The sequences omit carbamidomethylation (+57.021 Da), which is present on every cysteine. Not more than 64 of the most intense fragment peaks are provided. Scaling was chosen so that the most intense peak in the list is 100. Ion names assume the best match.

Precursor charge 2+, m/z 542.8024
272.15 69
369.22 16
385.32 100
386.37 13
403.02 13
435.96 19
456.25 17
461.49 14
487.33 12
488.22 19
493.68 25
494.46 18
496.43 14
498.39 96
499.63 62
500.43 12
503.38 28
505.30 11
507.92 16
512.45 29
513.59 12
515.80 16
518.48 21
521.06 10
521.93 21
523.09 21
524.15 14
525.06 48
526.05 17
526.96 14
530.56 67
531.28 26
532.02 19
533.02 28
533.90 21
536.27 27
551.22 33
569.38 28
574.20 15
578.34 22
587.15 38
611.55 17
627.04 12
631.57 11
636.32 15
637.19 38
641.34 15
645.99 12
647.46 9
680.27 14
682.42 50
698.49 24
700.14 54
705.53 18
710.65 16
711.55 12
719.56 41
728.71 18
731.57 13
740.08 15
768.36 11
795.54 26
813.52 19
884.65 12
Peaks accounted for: y3 +LPR = 385.32, y4 +I = 498.39, y5 +I = 611.55, y6 +S = 698.49, y7 +D = 813.52, y8 +A = 884.65, b6 = 587.15, b4-18 = 369.22, b7-18 = 682.42, y2 or b3 = 272.15, y7-18 or b8-18 = 795.54, y3 iso1 = 386.37
Possible identities:
1) EAADSIILPR, very high, 99%
Modified residues: none | Chemical formula: C47H81N13O16 | Calculated mass: 1083.5924 Da | Error: -2.0 ppm | Matched intensity: 30% | Backbone bonds with an ion: 6 of 9 | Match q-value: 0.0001

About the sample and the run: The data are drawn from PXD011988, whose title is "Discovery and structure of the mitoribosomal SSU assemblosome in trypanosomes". Species sampled: Trypanosoma brucei brucei TREU927. Recorded for this sample: strain: TREU927; material: affinity-purified mitoribosomal small subunit assembly intermediate. Digestion protease: trypsin. Instrument | LTQ Orbitrap Elite. Fragment m/z values are accurate only to about 0.5.